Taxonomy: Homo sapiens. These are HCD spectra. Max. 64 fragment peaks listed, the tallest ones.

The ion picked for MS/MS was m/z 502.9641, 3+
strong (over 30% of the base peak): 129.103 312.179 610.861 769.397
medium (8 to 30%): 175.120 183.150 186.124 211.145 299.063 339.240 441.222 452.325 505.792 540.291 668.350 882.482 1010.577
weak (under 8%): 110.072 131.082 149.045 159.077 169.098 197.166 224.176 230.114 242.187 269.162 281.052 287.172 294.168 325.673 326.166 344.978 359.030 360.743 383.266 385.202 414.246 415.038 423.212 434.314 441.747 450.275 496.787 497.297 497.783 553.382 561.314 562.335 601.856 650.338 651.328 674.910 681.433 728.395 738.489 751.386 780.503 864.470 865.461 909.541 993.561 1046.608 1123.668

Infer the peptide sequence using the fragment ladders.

Taking the precursor at m/z 502.9641 with its charge of 3+, we get a neutral mass of 1505.870 Da.

y series, C-terminal end first, starting from the mass of water plus a proton (19.018):
y1 175.120: +156.102 = R
y2 312.179: +137.059 = H
y3 441.222: +129.043 = E
y4 540.291: +99.069 = V
y5 668.350: +128.059 = Q
y6 769.397: +101.047 = T
y7 882.482: +113.085 = L/I
y8 1010.577: +128.095 = K
y9 1123.668: +113.091 = L/I
Remaining mass between the last y ion and MH+: 383.21 = residues not identified by this step

b-ion ladder, read starting at the N-terminus, from a single proton (1.007):
b2 159.077: +158.070 = a mass that would fit A + S, or G + T
b3 287.172: +128.095 = K
b(n) 738.489: +451.317 = residues not identified by this step

Given the precursor mass, the b ion at 287.172 and the y ion at 1123.668 break bonds that are 97.05 apart: P

Partial sequence: [158.070]KPLKLTQVEHR. Any L could be I.

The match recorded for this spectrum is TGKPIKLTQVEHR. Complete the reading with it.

158.070 = TG (calculated 158.069)
Its calculated mass is 1505.868 Da, and the precursor gives 1505.870.

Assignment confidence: 0.99
What each peak is:
ion	m/z
y(6)	769.397
y(10)++	610.861
y(2)	312.179
y(7)	882.482
internal PI-CO	183.150
internal GK	186.124
y(8)++	505.792
y(1)	175.120
y(4)	540.291
y(8)	1010.577
y(5)	668.350
y(3)	441.222
internal KPI	339.240
internal PI	211.145
internal PIKL	452.325
y(10)-H2O++	601.856
y(5)-NH3	651.328
internal IK	242.187
y(9)++	562.335
y(5)-H2O	650.338
y(8)-H2O++	496.787
b(3)-H2O	269.162
y(2)-H2O	294.168
b(3)	287.172
H immonium	110.072
y(6)++	385.202
y(7)-NH3	865.461
y(7)-H2O	864.470
y(6)-H2O	751.386
b(2)	159.077
y(5)-NH3++	326.166
a(2)	131.082
internal TQ	230.114
y(11)+++	450.275
internal PIKLTQ	681.433
b(7)	738.489
b(7)-H2O++	360.743
y(11)++	674.910
y(5)-H2O++	325.673
y(7)++	441.747
y(9)	1123.668
y(3)-H2O	423.212